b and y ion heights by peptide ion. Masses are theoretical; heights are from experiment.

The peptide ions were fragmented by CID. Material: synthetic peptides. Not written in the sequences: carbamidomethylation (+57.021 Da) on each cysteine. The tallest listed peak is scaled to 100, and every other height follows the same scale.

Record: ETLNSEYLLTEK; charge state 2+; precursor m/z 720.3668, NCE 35
231.10,2 [b2]
276.16,7 [y2]
344.18,2 [b3]
377.20,41 [y3]
458.22,4 [b4]
490.29,32 [y4]
491.76,5 [y8++]
545.26,3 [b5]
548.78,2 [y9++]
603.37,24 [y5]
605.32,14 [y10++]
655.85,100 [y11++]
674.30,7 [b6]
766.43,35 [y6]
837.36,3 [b7]
895.48,21 [y7]
950.45,5 [b8]
982.51,33 [y8]
1063.53,8 [b9]
1096.55,22 [y9]
1164.58,3 [b10]
1209.64,9 [y10]
1293.62,2 [b11]

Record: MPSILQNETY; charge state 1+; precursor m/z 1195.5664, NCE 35
412.17,3 [y3]
429.22,5 [b4]
526.21,8 [y4]
542.30,16 [b5]
654.27,30 [y5]
670.36,74 [b6]
767.36,68 [y6]
784.40,37 [b7]
880.44,18 [y7]
913.44,100 [b8]
967.47,8 [y8]
1014.49,96 [b9]
1064.53,19 [y9]

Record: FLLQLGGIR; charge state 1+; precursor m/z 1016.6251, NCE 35
345.22,10 [y3]
374.24,61 [b3]
402.25,54 [y4]
502.30,68 [b4]
515.33,55 [y5]
615.39,38 [b5]
643.39,52 [y6]
672.41,53 [b6]
729.43,100 [b7]
756.47,91 [y7]
842.51,96 [b8]
869.56,60 [y8]

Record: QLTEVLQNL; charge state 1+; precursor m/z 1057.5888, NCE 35
343.20,2 [b3]
374.20,5 [y3]
472.24,5 [b4]
487.29,13 [y4]
571.31,35 [b5]
586.36,7 [y5]
684.39,40 [b6]
715.40,5 [y6]
812.45,47 [b7]
816.45,13 [y7]
926.49,100 [b8]
929.53,6 [y8]

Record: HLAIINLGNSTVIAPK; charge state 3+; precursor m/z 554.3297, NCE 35
244.17,37 [y2]
251.15,2 [b2]
274.68,2 [b5++]
315.20,71 [y3]
331.70,12 [b6++]
358.22,2 [y7++]
388.24,85 [b7++]
415.24,17 [y8++]
416.76,83 [b8++]
428.29,27 [y4]
435.27,37 [b4]
443.75,10 [y9++]
473.78,15 [b9++]
500.30,20 [y10++]
517.29,59 [b10++]
527.36,32 [y5]
548.36,56 [b5]
567.82,7 [b11++]
613.86,2 [y12++]
617.35,41 [b12++]
628.40,37 [y6]
662.40,100 [b6]
673.89,85 [b13++]
709.41,68 [b14++]
715.43,37 [y7]
757.94,7 [b15++]
775.48,20 [b7]
829.48,41 [y8]
832.50,17 [b8]
886.50,51 [y9]
946.55,5 [b9]
999.58,5 [y10]

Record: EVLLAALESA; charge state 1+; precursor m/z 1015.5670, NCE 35
490.25,1 [y5]
526.32,4 [b5]
561.29,3 [y6]
597.36,22 [b6]
674.37,5 [y7]
710.44,41 [b7]
787.46,6 [y8]
839.49,100 [b8]
886.52,3 [y9]
926.52,77 [b9]

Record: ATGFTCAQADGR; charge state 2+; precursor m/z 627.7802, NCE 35
230.11,3 [b3]
232.14,23 [y2]
309.15,2 [y6++]
347.17,20 [y3]
377.18,12 [b4]
389.17,4 [y7++]
418.20,41 [y4]
439.69,10 [y8++]
478.23,12 [b5]
513.23,17 [y9++]
541.74,45 [y10++]
546.26,32 [y5]
592.26,20 [y11++]
617.30,44 [y6]
638.26,4 [b6]
709.30,8 [b7]
777.33,68 [y7]
837.36,16 [b8]
878.38,100 [y8]
908.39,12 [b9]
1023.42,27 [b10]
1025.45,6 [y9]
1080.44,1 [b11]
1082.47,19 [y10]

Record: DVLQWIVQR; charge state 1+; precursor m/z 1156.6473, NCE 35
402.25,1 [y3]
456.25,3 [b4]
515.33,2 [y4]
642.32,15 [b5]
701.41,5 [y5]
755.41,9 [b6]
829.47,2 [y6]
854.48,5 [b7]
942.55,4 [y7]
982.54,1 [b8]
1041.62,100 [y8]